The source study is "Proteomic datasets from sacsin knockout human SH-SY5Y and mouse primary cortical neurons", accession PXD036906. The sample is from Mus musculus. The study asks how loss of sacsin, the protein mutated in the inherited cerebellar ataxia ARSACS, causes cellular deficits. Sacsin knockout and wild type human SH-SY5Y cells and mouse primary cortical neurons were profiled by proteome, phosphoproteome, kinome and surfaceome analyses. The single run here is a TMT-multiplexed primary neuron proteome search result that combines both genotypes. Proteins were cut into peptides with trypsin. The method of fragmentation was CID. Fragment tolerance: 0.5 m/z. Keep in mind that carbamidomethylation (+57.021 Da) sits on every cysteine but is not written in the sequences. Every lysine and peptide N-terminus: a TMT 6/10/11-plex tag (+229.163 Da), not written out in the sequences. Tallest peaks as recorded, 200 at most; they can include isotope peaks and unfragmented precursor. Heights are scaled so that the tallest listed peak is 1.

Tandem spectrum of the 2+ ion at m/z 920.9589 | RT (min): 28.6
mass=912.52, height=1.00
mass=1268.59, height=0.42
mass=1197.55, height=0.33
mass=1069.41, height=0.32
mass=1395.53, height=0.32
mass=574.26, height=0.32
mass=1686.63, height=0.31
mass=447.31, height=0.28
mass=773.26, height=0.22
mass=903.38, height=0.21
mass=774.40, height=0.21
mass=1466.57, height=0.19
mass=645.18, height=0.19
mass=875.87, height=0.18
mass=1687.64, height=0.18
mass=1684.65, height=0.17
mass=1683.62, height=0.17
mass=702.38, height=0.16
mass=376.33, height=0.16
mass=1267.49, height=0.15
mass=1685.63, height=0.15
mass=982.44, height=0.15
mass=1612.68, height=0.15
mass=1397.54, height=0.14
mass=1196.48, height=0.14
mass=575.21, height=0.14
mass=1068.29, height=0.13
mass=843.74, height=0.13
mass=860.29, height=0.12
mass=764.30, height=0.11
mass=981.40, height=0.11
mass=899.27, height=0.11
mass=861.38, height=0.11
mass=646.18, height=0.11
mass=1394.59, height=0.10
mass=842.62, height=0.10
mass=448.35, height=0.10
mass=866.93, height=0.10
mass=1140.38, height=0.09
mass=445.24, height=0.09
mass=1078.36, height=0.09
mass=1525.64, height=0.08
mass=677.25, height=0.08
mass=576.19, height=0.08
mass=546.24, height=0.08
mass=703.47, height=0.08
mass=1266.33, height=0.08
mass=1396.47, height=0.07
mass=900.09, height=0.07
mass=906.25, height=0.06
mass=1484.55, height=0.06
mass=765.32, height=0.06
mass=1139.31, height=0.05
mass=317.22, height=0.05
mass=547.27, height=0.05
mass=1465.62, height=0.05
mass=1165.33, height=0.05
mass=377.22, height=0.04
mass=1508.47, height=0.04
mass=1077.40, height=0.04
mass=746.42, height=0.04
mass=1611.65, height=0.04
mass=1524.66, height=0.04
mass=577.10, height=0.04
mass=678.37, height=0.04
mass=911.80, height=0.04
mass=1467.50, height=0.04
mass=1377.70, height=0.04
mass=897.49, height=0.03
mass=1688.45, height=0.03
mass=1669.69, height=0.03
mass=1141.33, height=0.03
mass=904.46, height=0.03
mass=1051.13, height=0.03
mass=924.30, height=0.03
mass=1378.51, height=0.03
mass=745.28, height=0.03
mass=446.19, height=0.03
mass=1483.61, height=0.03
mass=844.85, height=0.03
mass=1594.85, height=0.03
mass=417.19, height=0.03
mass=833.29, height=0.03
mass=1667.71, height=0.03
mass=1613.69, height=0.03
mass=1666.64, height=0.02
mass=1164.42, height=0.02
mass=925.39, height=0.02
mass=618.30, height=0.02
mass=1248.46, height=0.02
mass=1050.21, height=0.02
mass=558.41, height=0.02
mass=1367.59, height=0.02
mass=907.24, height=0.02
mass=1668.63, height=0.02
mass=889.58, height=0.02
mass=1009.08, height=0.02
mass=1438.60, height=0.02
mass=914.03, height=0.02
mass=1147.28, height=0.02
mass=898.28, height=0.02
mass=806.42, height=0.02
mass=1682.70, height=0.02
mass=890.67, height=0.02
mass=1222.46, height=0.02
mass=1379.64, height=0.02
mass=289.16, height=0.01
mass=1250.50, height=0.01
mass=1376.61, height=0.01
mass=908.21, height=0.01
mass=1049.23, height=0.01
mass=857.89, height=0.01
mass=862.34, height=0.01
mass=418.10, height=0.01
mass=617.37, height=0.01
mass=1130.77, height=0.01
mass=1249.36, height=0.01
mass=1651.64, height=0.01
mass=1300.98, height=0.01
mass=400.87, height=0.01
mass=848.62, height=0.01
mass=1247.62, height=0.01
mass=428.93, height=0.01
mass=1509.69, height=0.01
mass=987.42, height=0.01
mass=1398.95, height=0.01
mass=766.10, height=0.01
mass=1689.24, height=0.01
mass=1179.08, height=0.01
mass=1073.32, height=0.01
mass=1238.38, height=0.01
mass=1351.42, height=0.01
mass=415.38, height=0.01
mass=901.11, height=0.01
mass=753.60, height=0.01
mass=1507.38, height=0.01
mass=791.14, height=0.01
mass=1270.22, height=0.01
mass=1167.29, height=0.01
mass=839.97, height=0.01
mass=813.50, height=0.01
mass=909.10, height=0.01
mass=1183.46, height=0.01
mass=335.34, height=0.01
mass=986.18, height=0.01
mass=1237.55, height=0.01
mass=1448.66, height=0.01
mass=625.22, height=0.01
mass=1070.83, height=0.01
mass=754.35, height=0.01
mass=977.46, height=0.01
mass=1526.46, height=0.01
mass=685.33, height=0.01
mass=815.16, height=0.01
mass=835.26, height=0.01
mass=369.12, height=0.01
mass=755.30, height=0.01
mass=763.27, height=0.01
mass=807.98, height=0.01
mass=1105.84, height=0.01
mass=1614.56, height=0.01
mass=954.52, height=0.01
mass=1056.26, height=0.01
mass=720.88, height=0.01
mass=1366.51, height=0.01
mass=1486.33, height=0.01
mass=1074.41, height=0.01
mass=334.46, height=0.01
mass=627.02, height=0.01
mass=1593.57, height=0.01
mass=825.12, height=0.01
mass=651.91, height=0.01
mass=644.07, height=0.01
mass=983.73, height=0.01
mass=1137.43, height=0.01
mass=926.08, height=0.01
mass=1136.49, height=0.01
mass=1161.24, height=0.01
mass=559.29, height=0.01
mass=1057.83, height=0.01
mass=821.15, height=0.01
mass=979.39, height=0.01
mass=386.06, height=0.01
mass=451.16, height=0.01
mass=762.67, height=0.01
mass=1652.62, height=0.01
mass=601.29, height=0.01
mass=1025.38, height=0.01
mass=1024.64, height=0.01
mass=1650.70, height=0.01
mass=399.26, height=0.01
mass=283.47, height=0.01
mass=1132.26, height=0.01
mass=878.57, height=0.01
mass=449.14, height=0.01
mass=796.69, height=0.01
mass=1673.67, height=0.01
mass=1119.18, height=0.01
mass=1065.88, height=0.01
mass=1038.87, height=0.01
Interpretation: SQEAGASGCSTEAK
P(correct): 0.99
Chemical formula: C68[13C]8H127N19[15N]2O29S | Theoretical neutral mass: 1839.9038 Da | Precursor mass error: -0.3 ppm | Share of listed intensity explained: 33% | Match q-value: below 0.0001 | Measured neutral mass: 1839.903 Da
Peaks accounted for: 376.33: y1 | 447.31: y2 | 677.25: y4 | 764.30: y5 | 924.30: y6 | 981.40: y7 | 1068.29: y8 | 1196.48: y10 | 1267.49: y11 | 1524.66: y13 | 317.22: b1 | 445.24: b2 | 574.26: b3 | 645.18: b4 | 702.38: b5 | 773.26: b6 | 860.29: b7 | 1077.40: b9 | 1164.42: b10 | 1394.59: b12 | 1465.62: b13 | 558.41: y3-H2O | 746.42: y5-H2O | 906.25: y6-H2O | 899.27: b8-H2O | 1248.46: b11-NH3 | 417.19: a2 | 546.24: a3 | 745.28: a6 | 377.22: y1 13C | 446.19: b2 13C | 448.35: y2 13C | 559.29: y3-H2O 13C | 575.21: b3 13C | 646.18: b4 13C | 678.37: y4 13C | 703.47: b5 13C | 765.32: y5 13C | 900.09: b8-H2O 13C | 907.24: y6-H2O 13C | 925.39: y6 13C | 1249.36: b11-NH3 13C